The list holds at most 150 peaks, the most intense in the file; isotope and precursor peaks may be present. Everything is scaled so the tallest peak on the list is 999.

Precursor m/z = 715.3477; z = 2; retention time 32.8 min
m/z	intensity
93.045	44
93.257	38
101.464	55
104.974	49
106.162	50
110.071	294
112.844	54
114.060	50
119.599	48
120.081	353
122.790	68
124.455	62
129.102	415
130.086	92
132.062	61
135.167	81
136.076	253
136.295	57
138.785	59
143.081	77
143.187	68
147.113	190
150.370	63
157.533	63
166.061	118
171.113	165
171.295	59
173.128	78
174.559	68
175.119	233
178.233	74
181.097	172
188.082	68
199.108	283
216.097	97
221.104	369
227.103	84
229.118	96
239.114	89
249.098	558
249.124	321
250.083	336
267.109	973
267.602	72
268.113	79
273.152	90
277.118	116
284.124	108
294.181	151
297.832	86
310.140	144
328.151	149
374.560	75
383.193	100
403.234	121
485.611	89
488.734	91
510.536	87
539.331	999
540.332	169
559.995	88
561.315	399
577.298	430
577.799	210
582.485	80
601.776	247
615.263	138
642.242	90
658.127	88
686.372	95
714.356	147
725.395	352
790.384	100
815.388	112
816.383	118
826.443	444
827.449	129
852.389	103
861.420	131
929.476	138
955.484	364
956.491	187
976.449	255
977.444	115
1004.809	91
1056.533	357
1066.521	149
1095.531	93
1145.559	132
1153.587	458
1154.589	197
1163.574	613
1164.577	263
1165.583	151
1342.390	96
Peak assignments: 539.33 is y5, 1153.59 is y11, 826.44 is y8, 577.30 is y11^2+, 955.48 is y9, 1056.53 is y10, 120.08 is Imm-F, 725.40 is y7, 249.12 is a2, 175.12 is y1, 577.80 is y11^2+ 13C, 1154.59 is y11 13C, 956.49 is y9 13C, 540.33 is y5 13C, 328.15 is int EPT, 310.14 is int EPT-H2O, 615.26 is int PTETGE, 827.45 is y8 13C, 277.12 is b2, 284.12 is int GEP
Peptide call: FEPTETGEPPLGR
Assignment confidence: 99%
Alternatives: none in contention
Modifications: none; Formula: C63H96N16O22; Protein's organism: Prevotella intermedia; Observed mass: 1428.681 Da; Stretches of unproven order: F1-E2, G7-E8, P9-G12
Probable co-eluting peptide: LDPEDANDPAFAR (2+, m/z 715.83): 229.12 is b2, 561.32 is y5, 790.38 is y7, 861.42 is y8, 976.45 is y9

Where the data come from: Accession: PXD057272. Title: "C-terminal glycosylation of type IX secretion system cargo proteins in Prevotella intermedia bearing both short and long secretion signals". The sample under study is from Prevotella intermedia ATCC 25611 = DSM 20706. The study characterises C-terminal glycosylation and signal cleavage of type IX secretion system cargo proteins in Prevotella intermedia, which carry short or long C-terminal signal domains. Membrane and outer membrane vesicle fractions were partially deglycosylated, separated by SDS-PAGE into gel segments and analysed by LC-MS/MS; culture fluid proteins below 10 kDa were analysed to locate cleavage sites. Sample details: strain: ATCC 25611; medium: brain-heart infusion and tryptic soy broth with hemin, vitamin K and cysteine; time: 24 h growth. Digestion was done with trypsin. The instrument in this experiment was Orbitrap Fusion Lumos.